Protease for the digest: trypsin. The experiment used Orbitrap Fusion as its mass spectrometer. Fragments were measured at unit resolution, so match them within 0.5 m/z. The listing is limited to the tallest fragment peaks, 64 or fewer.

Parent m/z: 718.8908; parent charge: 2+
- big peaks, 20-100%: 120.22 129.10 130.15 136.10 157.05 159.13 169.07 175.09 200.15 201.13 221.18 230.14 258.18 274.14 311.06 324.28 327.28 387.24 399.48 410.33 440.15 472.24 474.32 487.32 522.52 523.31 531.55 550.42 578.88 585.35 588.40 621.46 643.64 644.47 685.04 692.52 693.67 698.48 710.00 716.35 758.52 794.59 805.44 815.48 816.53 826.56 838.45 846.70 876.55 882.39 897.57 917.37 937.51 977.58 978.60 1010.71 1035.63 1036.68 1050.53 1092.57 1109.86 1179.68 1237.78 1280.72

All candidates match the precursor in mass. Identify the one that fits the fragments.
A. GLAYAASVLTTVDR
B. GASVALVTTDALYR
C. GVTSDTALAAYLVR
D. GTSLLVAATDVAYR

Best fit: C

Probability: 99%
Assigned peaks: 129.10 (a(2)); 136.10 (imm Y); 157.05 (b(2)); 175.09 (y(1)); 230.14 (a(3)); 258.18 (b(3)); 274.14 (y(2)); 327.28 (b(4)-H2O); 387.24 (y(3)); 550.42 (y(4)); 621.46 (y(5)); 692.52 (y(6)); 693.67 (y(6) M+1); 710.00 (p-H2O++); 805.44 (y(7)); 876.55 (y(8)); 977.58 (y(9)); 978.60 (y(9) M+1); 1050.53 (b(11)); 1092.57 (y(10)); 1179.68 (y(11)); 1280.72 (y(12))